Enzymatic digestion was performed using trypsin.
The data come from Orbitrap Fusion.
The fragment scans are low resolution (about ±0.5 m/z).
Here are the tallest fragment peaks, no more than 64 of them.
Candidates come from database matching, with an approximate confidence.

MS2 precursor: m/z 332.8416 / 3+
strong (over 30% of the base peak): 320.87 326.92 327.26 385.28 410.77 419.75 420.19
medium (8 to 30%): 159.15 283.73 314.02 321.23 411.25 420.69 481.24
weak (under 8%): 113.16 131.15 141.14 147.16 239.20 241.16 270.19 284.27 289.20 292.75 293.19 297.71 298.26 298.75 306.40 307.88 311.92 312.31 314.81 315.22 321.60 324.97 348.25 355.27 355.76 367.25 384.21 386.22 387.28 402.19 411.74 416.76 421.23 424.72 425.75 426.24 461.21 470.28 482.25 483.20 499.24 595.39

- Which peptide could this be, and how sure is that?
  GTENPLTHK [confident]

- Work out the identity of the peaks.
  419.75 [y7++], 327.26 [precursor-H2O+++], 385.28 [y3], 481.24 [b5-H2O or y4-NH3], 314.02 [y8+++], 159.15 [b2], 131.15 [a2], 386.22 [y3 13C], 355.27 [y6++], 284.27 [y2], 384.21 [b4-H2O], 367.25 [y3-H2O], 499.24 [b5], 425.75 [b8++], 470.28 [y8++]

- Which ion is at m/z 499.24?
  m/z 499.24 is b5: the first 5 residues (GTENP), charge 1+.